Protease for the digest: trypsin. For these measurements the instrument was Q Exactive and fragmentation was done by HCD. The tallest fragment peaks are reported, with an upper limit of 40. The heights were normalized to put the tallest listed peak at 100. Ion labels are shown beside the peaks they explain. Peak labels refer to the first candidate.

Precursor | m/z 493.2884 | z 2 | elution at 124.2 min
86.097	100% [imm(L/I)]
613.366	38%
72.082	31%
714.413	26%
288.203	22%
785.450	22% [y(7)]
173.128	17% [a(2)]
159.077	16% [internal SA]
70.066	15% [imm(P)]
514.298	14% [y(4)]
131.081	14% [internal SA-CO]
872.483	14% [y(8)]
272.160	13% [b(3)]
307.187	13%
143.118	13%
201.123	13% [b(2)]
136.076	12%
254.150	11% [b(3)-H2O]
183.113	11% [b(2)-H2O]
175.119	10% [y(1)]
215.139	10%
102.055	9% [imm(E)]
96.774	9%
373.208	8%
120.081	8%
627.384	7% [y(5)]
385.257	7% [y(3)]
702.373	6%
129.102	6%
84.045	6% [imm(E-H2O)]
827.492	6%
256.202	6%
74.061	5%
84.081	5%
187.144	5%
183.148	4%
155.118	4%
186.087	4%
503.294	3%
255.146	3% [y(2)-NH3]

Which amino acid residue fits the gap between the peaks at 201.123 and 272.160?
The gap amounts to 71.037; the matching residue is alanine (A) at residue mass 71.037.

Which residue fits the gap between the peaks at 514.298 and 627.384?
Delta = 113.086; match: leucine or isoleucine (L/I) (residue mass 113.084).

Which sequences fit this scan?
#1 LSASLELPR (0.99)

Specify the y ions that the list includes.
y1, y3, y4, y5, y7 and y8.